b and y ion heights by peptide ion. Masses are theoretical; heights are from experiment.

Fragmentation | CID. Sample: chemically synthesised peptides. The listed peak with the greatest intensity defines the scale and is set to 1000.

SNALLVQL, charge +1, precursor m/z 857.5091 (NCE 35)
add_peak(260.160, 10) y2
add_peak(273.119, 20) b3
add_peak(359.229, 30) y3
add_peak(386.203, 70) b4
add_peak(472.313, 60) y4
add_peak(499.287, 370) b5
add_peak(585.397, 40) y5
add_peak(598.356, 1000) b6
add_peak(656.434, 40) y6
add_peak(726.414, 600) b7

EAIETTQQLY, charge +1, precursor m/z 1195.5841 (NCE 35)
add_peak(423.224, 20) y3
add_peak(443.214, 10) b4
add_peak(544.261, 20) b5
add_peak(551.282, 30) y4
add_peak(645.309, 20) b6
add_peak(652.330, 30) y5
add_peak(753.378, 60) y6
add_peak(773.368, 120) b7
add_peak(882.420, 60) y7
add_peak(901.426, 340) b8
add_peak(995.504, 50) y8
add_peak(1014.510, 1000) b9

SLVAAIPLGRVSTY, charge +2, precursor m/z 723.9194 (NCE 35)
add_peak(283.129, 20) y2
add_peak(300.192, 10) b3
add_peak(370.161, 10) y3
add_peak(371.229, 10) b4
add_peak(442.266, 120) b5
add_peak(538.809, 20) y10++
add_peak(555.350, 310) b6
add_peak(623.861, 70) y12++
add_peak(625.330, 30) y5
add_peak(633.382, 30) b13++
add_peak(682.352, 60) y6
add_peak(765.487, 20) b8
add_peak(892.489, 1000) y8
add_peak(978.609, 50) b10
add_peak(1005.573, 90) y9
add_peak(1076.610, 30) y10
add_peak(1077.678, 90) b11
add_peak(1147.647, 30) y11
add_peak(1164.710, 60) b12

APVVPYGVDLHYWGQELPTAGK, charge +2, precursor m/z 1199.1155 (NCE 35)
add_peak(367.234, 20) b4
add_peak(473.272, 150) y5
add_peak(586.356, 50) y6
add_peak(627.350, 20) b6
add_peak(684.372, 20) b7
add_peak(715.398, 30) y7
add_peak(783.440, 40) b8
add_peak(843.457, 10) y8
add_peak(885.944, 20) y16++
add_peak(898.467, 70) b9
add_peak(900.479, 130) y9
add_peak(906.441, 20) b16++
add_peak(962.983, 30) b17++
add_peak(967.476, 20) y17++
add_peak(1011.551, 40) b10
add_peak(1016.002, 1000) y18++
add_peak(1062.033, 10) b19++
add_peak(1065.536, 370) y19++
add_peak(1086.558, 160) y10
add_peak(1097.552, 50) b20++
add_peak(1115.071, 90) y20++
add_peak(1126.063, 10) b21++
add_peak(1148.610, 120) b11
add_peak(1163.597, 30) y21++
add_peak(1249.621, 150) y11
add_peak(1311.673, 100) b12
add_peak(1386.680, 130) y12
add_peak(1497.753, 80) b13
add_peak(1499.764, 190) y13
add_peak(1554.774, 20) b14
add_peak(1614.791, 90) y14
add_peak(1682.833, 30) b15
add_peak(1713.859, 20) y15
add_peak(1770.881, 40) y16
add_peak(1811.875, 50) b16
add_peak(1924.959, 160) b17
add_peak(1933.944, 20) y17

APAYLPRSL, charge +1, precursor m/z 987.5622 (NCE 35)
add_peak(375.235, 143) y3
add_peak(403.198, 179) b4
add_peak(472.288, 714) y4
add_peak(516.282, 571) b5
add_peak(585.372, 322) y5
add_peak(613.334, 36) b6
add_peak(748.435, 536) y6
add_peak(769.436, 1000) b7
add_peak(819.472, 393) y7
add_peak(856.468, 679) b8
add_peak(916.525, 107) y8

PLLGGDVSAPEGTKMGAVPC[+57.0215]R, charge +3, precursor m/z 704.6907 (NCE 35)
add_peak(211.144, 50) b2
add_peak(324.228, 50) b3
add_peak(381.250, 10) b4
add_peak(432.202, 110) y3
add_peak(438.271, 30) b5
add_peak(459.736, 30) y8++
add_peak(510.260, 20) y9++
add_peak(531.271, 40) y4
add_peak(538.771, 30) y10++
add_peak(553.298, 80) b6
add_peak(602.308, 70) y5
add_peak(603.292, 20) y11++
add_peak(652.366, 200) b7
add_peak(659.329, 120) y6
add_peak(661.851, 50) b14++
add_peak(687.337, 250) y13++
add_peak(727.371, 30) b15++
add_peak(730.853, 230) y14++
add_peak(739.398, 20) b8
add_peak(755.882, 20) b16++
add_peak(780.387, 220) y15++
add_peak(790.370, 90) y7
add_peak(791.401, 30) b17++
add_peak(810.436, 60) b9
add_peak(837.901, 90) y16++
add_peak(840.935, 40) b18++
add_peak(866.411, 140) y17++
add_peak(889.461, 20) b19++
add_peak(894.922, 650) y18++
add_peak(907.488, 10) b10
add_peak(918.465, 50) y8
add_peak(951.464, 1000) y19++
add_peak(969.477, 50) b20++
add_peak(1008.006, 60) y20++
add_peak(1019.513, 10) y9
add_peak(1036.531, 20) b11
add_peak(1076.534, 20) y10
add_peak(1194.600, 20) b13
add_peak(1302.629, 30) y12

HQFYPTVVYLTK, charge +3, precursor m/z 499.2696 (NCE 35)
add_peak(312.192, 71) y5++
add_peak(361.245, 143) y3
add_peak(387.682, 214) b6++
add_peak(413.193, 143) b3
add_peak(437.216, 71) b7++
add_peak(460.776, 286) y8++
add_peak(486.751, 1000) b8++
add_peak(524.308, 286) y4
add_peak(568.282, 71) b9++
add_peak(576.257, 357) b4
add_peak(623.376, 500) y5
add_peak(624.824, 214) b10++
add_peak(722.445, 143) y6

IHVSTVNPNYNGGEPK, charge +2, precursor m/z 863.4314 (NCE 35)
add_peak(244.166, 20) y2
add_peak(251.150, 90) b2
add_peak(350.219, 270) b3
add_peak(437.251, 20) b4
add_peak(487.251, 30) y5
add_peak(538.298, 80) b5
add_peak(594.786, 10) y11++
add_peak(601.294, 100) y6
add_peak(620.309, 30) b11++
add_peak(637.367, 330) b6
add_peak(648.820, 20) b12++
add_peak(688.826, 10) y13++
add_peak(738.360, 30) y14++
add_peak(751.410, 530) b7
add_peak(764.357, 40) y7
add_peak(790.379, 10) b15++
add_peak(806.889, 230) y15++
add_peak(848.462, 10) b8
add_peak(878.400, 40) y8
add_peak(962.505, 30) b9
add_peak(975.453, 840) y9
add_peak(1089.496, 1000) y10
add_peak(1125.569, 80) b10
add_peak(1188.564, 320) y11
add_peak(1239.612, 40) b11
add_peak(1289.612, 210) y12
add_peak(1353.655, 40) b13
add_peak(1376.644, 610) y13
add_peak(1475.713, 500) y14
add_peak(1482.697, 260) b14

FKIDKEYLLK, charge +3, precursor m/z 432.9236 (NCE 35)
add_peak(147.113, 82) y1
add_peak(260.197, 115) y2
add_peak(276.171, 180) b2
add_peak(316.692, 49) b5++
add_peak(373.281, 82) y3
add_peak(381.213, 131) b6++
add_peak(389.255, 98) b3
add_peak(397.245, 197) y6++
add_peak(454.758, 148) y7++
add_peak(462.745, 49) b7++
add_peak(504.282, 115) b4
add_peak(511.300, 1000) y8++
add_peak(519.287, 82) b8++
add_peak(536.344, 197) y4
add_peak(575.829, 508) b9++
add_peak(632.377, 82) b5
add_peak(665.387, 115) y5
add_peak(793.482, 16) y6

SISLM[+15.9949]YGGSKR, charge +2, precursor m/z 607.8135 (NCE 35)
add_peak(201.123, 87) b2
add_peak(288.155, 87) b3
add_peak(407.697, 130) y7++
add_peak(447.267, 87) y4
add_peak(464.239, 217) y8++
add_peak(504.289, 348) y5
add_peak(507.755, 1000) y9++
add_peak(564.298, 43) y10++
add_peak(667.352, 522) y6
add_peak(814.388, 391) y7
add_peak(927.472, 87) y8
add_peak(1014.504, 435) y9